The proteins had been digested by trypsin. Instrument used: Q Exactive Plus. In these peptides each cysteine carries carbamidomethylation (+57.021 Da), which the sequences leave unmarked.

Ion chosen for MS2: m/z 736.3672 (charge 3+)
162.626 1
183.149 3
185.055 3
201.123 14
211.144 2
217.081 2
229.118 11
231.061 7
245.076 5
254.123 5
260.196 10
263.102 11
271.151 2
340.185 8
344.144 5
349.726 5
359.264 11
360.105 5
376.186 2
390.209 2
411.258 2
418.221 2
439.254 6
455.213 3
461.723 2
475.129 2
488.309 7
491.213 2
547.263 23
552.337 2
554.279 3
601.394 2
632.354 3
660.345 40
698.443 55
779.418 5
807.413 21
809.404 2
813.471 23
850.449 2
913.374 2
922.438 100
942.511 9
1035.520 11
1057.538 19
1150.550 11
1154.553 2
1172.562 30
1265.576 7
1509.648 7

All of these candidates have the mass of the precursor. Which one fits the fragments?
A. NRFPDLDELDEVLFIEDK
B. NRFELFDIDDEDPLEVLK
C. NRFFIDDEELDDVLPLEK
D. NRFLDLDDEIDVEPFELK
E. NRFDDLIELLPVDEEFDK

Option B, NRFELFDIDDEDPLEVLK. Matched b and y ion counts: 3 for A, 21 for B, 6 for C, 3 for D and 2 for E.

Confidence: 99%
What each peak is: 922.438 -> b7 | 698.443 -> y6 | 660.345 -> b5 | 1172.562 -> y10 | 547.263 -> b4 | 813.471 -> y7 | 807.413 -> b6 | 1057.538 -> y9 | 201.123 -> int. DI-CO | 263.102 -> int. FD | 359.264 -> y3 | 1035.520 -> b8 | 229.118 -> int. DI | 1150.550 -> b9 | 260.196 -> y2 | 942.511 -> y8 | 340.185 -> int. PLE | 1509.648 -> b12 | 1265.576 -> b10 | 231.061 -> int. DD | 488.309 -> y4 | 439.254 -> int. PLEV | 349.726 -> y6++ | 779.418 -> a6 | 245.076 -> int. DE | 344.144 -> int. DID | 360.105 -> int. DDE | 254.123 -> b2-NH3 | 455.213 -> int. EDPL | 183.149 -> int. PL-CO | 632.354 -> a5 | 271.151 -> b2 | 211.144 -> int. PL | 418.221 -> b3 | 475.129 -> int. DDED | 376.186 -> int. LFD | 217.081 -> int. DE-CO | 461.723 -> b7++ | 552.337 -> int. PLEVL | 601.394 -> y5 | 1154.553 -> y10-H2O | 491.213 -> int. FDID